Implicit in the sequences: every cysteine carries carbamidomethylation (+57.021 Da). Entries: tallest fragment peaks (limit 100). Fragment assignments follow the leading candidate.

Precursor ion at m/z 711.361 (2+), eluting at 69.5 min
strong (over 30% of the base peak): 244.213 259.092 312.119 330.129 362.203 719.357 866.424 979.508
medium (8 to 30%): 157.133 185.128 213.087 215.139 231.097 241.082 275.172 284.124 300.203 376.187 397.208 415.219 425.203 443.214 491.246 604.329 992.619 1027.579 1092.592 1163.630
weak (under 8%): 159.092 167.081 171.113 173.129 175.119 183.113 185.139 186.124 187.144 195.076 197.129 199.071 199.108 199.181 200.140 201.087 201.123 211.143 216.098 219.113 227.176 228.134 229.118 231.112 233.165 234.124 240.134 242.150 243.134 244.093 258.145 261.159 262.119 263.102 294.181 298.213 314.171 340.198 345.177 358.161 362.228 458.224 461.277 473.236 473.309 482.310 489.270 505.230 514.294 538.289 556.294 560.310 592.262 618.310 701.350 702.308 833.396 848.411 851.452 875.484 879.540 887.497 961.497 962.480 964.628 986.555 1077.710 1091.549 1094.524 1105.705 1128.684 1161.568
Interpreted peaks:
| m/z | ion |
|---|---|
| 157.133 | int. AI-CO |
| 185.128 | int. AI |
| 199.181 | int. II-CO |
| 201.087 | int. EA |
| 201.123 | int. DI-CO |
| 215.139 | int. IE-CO |
| 216.098 | int. SQ |
| 227.176 | int. II |
| 229.118 | int. DI |
| 231.097 | a2 |
| 233.165 | int. IF-CO |
| 241.082 | b2-H2O |
| 243.134 | int. IE |
| 258.145 | y2-NH3 |
| 259.092 | b2 |
| 261.159 | int. IF |
| 263.102 | int. FD |
| 275.172 | y2 |
| 298.213 | int. AII |
| 312.119 | b3-H2O |
| 314.171 | int. EAI |
| 330.129 | b3 |
| 345.177 | y3-NH3 |
| 358.161 | int. DIE |
| 362.203 | y3 |
| 376.187 | int. IFD |
| 415.219 | a4 |
| 425.203 | b4-H2O |
| 443.214 | b4 |
| 458.224 | int. IESQ |
| 473.236 | y4-H2O |
| 489.270 | int. IIFD |
| 491.246 | y4 |
| 505.230 | int. FDIE |
| 538.289 | b5-H2O |
| 556.294 | b5 |
| 604.329 | y5 |
| 701.350 | y6-H2O |
| 719.357 | y6 |
| 848.411 | y7-H2O |
| 866.424 | y7 |
| 961.497 | y8-H2O |
| 962.480 | y8-NH3 |
| 979.508 | y8 |
| 1092.592 | y9 |
| 1163.630 | y10 |
Peptide call: EEAIIFDIESQK (almost certain)
Calculated monoisotopic mass: 1420.7086 Da | Intensity explained: 72% | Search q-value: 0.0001 | From protein: Coatomer alpha subunit, putative (EHI_088090, A0A8U0WPY0) | Protein's organism: Entamoeba histolytica | Observed mass: 1420.707 Da | Residues the ladder does not order: Q11-K12

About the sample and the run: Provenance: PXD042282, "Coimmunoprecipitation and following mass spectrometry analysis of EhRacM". In terms of species, the sample is from Entamoeba histolytica HM-1:IMSS. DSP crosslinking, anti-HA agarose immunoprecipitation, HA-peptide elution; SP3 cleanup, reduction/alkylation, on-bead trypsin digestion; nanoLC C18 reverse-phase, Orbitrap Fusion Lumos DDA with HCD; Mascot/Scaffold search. Experimental condition: strain: HM-1:IMSS; material: trophozoites; genotype: empty vector (pEhEx-HA mock); treatment: DSP crosslinking; medium: BIS medium; extract: anti-HA co-immunoprecipitation eluate. The proteins underwent trypsin digestion. The instrument used was Orbitrap Fusion Lumos.